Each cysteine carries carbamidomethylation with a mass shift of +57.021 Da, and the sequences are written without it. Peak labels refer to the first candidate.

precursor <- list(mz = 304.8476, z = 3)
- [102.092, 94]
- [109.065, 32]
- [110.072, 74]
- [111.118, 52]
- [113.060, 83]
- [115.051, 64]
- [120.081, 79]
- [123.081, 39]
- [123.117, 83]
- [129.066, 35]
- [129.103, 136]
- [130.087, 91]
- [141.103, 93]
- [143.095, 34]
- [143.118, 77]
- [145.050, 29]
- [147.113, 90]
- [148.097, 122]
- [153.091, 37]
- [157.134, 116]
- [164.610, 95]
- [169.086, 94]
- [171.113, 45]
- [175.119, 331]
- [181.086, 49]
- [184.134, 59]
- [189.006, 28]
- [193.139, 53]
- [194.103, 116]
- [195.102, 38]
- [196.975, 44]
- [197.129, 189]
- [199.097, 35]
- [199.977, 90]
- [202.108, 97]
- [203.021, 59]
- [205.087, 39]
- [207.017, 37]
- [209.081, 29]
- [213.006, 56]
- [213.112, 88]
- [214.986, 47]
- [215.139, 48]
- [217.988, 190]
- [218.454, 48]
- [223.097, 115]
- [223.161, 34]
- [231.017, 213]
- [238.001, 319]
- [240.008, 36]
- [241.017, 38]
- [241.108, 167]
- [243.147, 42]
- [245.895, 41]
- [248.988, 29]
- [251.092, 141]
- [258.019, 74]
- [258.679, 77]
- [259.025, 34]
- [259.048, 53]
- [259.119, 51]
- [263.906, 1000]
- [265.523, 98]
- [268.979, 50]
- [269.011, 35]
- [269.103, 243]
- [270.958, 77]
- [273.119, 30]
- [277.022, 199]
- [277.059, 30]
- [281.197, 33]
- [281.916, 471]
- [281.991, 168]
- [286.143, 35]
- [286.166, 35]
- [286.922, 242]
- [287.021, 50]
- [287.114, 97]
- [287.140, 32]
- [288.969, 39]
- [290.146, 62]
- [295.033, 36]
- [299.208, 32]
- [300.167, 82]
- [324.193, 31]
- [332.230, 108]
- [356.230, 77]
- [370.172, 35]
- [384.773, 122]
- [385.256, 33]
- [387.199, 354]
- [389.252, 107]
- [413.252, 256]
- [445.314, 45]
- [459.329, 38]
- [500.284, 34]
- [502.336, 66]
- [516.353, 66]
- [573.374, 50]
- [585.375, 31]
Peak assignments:
ion	m/z
y3	387.20
y1	175.12
b3	413.25
y3++	194.10
b2	300.17
y2	290.15
y3-NH3	370.17
y4	500.28
a3	385.26
y2-NH3	273.12
Interpretation: K[GG]GLLPDR - probable
Elemental formula: C39H69N13O12
Mass error: +2.3 ppm
Share of listed intensity explained: 14%
Bonds covered: 5 of 6
From protein: Adenylate cyclase type 3 (ADCY3, O60266)
Residues: 127-133
Organism: Homo sapiens
Measured neutral mass: 911.521 Da
Stretches of unproven order: K1-G2

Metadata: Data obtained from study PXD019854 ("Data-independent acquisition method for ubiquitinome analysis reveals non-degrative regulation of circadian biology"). Sample origin: Homo sapiens. Sample conditions: strain: U2OS; material: cells; treatment: MG132 (proteasome inhibitor); dose: 10 µM; time: 4 h; medium: DMEM with 10% fetal bovine serum; extract: diGly (K-ε-GG) antibody enrichment; fraction: pool P2. The peptides come from proteins digested with trypsin. Acquisition: HCD on Q Exactive.